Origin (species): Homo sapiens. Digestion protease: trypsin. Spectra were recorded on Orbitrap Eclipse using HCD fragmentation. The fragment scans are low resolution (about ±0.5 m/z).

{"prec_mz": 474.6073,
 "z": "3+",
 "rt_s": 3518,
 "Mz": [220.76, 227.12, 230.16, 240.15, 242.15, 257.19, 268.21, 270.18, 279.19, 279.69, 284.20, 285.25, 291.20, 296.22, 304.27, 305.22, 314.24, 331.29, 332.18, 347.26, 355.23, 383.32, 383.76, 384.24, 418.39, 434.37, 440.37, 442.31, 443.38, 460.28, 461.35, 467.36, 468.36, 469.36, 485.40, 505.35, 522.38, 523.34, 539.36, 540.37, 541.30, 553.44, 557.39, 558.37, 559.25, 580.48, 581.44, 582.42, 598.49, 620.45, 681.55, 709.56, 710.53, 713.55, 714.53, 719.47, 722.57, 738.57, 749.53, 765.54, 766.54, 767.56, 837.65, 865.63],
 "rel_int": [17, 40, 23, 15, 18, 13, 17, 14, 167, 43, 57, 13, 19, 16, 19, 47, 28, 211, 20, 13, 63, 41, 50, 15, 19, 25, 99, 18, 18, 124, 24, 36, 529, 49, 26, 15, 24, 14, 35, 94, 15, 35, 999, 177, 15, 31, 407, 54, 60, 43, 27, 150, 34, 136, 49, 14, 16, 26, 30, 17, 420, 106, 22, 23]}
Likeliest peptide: [TMTpro]-YLQGVPEGVR [99%]
Modified residues: a TMTpro tag on the N-terminus
Chemical formula: C58[13C]7H105N15[15N]2O18
Theoretical neutral mass: 1420.7999 Da
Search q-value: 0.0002
From protein: Iron-sulfur cluster assembly factor IBA57, mitochondrial (IBA57, Q5T440)
Order not fixed by the main ion series: G8-R10
Peak assignments:
331.29	y3
460.28	y4
557.39	y5
279.19	y5 2+
713.55	y7
468.36	b1
581.44	b2
709.56	b3
766.54	b4
865.63	b5
314.24	y3-NH3
539.36	y5-H2O
540.37	y5-NH3
749.53	b4-NH3
440.37	a1
553.44	a2
681.55	a3
738.57	a4
461.35	y4 isotope
469.36	b1 isotope
541.30	y5-NH3 isotope
558.37	y5 isotope
582.42	b2 isotope
710.53	b3 isotope
714.53	y7 isotope
767.56	b4 isotope